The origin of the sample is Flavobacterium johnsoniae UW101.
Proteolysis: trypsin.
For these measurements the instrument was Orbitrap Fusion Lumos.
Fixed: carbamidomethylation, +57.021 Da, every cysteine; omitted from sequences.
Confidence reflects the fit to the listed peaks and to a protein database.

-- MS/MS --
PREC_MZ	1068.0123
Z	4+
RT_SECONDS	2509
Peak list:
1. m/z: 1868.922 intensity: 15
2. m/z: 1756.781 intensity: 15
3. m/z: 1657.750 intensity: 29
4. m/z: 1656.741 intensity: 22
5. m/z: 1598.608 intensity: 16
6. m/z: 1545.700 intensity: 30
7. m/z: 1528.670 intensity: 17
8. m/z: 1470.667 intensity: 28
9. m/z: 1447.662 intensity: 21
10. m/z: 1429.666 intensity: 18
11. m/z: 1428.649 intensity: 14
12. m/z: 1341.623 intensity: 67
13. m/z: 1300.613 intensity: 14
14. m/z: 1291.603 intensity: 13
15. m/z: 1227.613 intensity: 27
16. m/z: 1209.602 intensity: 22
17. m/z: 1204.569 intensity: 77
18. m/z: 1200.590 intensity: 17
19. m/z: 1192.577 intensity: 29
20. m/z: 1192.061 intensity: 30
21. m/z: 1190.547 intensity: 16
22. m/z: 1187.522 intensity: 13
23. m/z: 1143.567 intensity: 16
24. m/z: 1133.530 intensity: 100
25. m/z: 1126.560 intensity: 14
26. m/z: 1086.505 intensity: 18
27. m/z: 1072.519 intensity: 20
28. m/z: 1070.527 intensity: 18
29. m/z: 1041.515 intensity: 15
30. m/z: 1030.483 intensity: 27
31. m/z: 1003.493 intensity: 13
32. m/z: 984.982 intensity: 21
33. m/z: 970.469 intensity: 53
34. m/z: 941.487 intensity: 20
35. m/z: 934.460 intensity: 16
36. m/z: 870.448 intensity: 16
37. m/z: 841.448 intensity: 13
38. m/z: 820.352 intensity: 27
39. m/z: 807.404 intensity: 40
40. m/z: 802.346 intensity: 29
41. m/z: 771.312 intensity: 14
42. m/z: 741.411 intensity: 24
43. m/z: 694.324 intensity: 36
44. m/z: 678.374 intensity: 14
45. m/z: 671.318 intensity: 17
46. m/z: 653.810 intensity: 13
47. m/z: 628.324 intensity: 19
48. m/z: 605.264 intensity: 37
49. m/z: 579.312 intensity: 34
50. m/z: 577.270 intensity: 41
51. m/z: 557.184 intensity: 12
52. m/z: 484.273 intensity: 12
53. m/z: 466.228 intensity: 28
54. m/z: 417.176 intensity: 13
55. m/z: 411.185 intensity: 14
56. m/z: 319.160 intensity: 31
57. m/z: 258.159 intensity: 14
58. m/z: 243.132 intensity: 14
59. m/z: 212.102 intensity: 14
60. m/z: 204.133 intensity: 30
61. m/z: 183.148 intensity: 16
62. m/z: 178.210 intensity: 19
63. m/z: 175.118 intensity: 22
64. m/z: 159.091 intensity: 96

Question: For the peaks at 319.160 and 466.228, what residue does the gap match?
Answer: The spacing of 147.068 matches phenylalanine (F), whose residue mass is 147.068.

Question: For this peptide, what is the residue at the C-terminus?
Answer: Residue: lysine (K).

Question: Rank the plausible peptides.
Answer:
- KEGIEAIEAQGTWVTGTDGDLETPLIDNKDCAYVIFDGK 99%

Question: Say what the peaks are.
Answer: y2 = 204.133 | y3 = 319.160 | y4 = 466.228 | y5 = 579.312 | y6 = 678.374 | y7 = 841.448 | y9 = 1072.519 | y10 = 1187.522 | y12 = 1429.666 | y14 = 1657.750 | y16²⁺ = 934.460 | y17²⁺ = 984.982 | y21²⁺ = 1192.061 | y26²⁺ = 1428.649 | b6 = 628.324 | b7 = 741.411 | b8 = 870.448 | b9 = 941.487 | b11 = 1126.560 | b12 = 1227.613 | b15²⁺ = 807.404 | b21²⁺ = 1086.505 | y23-NH3²⁺ = 1291.603 | b12-H2O = 1209.602 | b18-H2O = 1868.922 | b23-H2O²⁺ = 1192.577 | Imm-W = 159.091

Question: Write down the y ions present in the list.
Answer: y2, y3, y4, y5, y6, y7, y9, y10, y12, y14, y16, y17, y21 and y26.